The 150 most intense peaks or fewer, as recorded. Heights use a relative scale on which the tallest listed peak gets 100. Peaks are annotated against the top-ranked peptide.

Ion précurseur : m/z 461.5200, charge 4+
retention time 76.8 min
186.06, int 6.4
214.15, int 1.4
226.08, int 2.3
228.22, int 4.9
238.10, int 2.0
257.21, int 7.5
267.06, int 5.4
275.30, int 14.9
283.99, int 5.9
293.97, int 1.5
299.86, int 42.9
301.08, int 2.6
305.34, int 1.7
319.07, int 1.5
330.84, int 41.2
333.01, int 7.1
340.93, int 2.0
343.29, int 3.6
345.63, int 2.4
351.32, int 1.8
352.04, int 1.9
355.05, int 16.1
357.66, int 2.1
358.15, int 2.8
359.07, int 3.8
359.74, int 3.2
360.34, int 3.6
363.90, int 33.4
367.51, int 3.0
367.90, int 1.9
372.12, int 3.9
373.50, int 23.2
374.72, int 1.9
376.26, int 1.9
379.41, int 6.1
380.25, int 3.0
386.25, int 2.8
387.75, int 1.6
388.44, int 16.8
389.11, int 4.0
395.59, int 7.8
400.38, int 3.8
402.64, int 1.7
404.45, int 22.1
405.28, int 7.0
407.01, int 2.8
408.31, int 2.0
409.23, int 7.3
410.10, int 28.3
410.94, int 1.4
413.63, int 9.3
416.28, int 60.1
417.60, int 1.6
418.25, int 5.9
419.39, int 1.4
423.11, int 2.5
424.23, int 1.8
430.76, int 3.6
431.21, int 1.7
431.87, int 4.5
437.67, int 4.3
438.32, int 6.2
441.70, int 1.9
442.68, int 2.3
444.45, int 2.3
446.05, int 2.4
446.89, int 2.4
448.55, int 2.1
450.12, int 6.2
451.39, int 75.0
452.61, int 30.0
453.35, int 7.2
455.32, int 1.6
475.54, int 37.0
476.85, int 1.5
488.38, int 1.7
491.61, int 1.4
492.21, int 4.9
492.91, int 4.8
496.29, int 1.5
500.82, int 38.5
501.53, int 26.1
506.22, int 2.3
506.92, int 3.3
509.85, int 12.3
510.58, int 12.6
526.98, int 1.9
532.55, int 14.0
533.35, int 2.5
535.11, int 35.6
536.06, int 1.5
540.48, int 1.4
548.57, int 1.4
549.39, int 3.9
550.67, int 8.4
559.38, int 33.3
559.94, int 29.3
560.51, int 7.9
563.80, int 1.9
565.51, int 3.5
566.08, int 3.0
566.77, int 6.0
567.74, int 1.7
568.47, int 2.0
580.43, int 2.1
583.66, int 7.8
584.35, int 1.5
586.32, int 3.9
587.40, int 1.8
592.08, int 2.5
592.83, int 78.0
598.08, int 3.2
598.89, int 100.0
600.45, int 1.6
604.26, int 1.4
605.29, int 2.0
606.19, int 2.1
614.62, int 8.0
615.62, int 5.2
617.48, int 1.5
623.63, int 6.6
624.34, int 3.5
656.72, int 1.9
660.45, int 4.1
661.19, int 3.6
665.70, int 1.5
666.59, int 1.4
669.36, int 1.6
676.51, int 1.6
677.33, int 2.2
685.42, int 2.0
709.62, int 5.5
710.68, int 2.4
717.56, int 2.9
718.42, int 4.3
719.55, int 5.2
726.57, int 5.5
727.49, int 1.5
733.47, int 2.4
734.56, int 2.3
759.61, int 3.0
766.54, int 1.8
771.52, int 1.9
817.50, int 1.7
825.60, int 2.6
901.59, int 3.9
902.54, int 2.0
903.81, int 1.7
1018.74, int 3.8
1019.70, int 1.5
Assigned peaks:
y8(2+) 592.83
y1 451.39
y2(2+) 299.86
b8-H2O(2+) 500.82
b2 475.54
y7(2+) 535.11
y3(2+) 363.90
b9(2+) 559.38
b1 404.45
b5(2+) 388.44
b3 532.55
b8(2+) 509.85
y4(2+) 413.63
b9-H2O(2+) 550.67
b1 isotope 405.28
y3 726.57
b8 1018.74
y4 825.60
b3 isotope 533.35
y3 isotope 727.49
b8 isotope 1019.70
Proposed sequence: [+304.2071]-VAGQDGSVVQFK[+304.2071] (99%)
Formula: C70[13C]14H137N17[15N]4O24
Backbone bonds with an ion: 9 of 11
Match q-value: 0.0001
Neutral mass: 1842.051 Da
Order taken from the database: G6-V8

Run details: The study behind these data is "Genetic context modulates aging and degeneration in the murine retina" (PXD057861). Sample from Mus musculus. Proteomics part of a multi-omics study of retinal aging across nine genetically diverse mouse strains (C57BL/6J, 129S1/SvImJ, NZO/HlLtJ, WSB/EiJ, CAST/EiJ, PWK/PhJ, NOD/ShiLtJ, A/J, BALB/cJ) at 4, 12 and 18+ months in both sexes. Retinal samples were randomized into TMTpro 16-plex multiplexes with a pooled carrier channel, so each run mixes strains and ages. The sample: material: retina; mixed conditions: nine mouse strains at 4, 12 and 18 months, both sexes, plus pooled carrier channel. Proteolytic enzyme: trypsin. MS2 spectra: CID, acquired on Orbitrap Eclipse. Expect fragment mass errors of up to 0.5 m/z.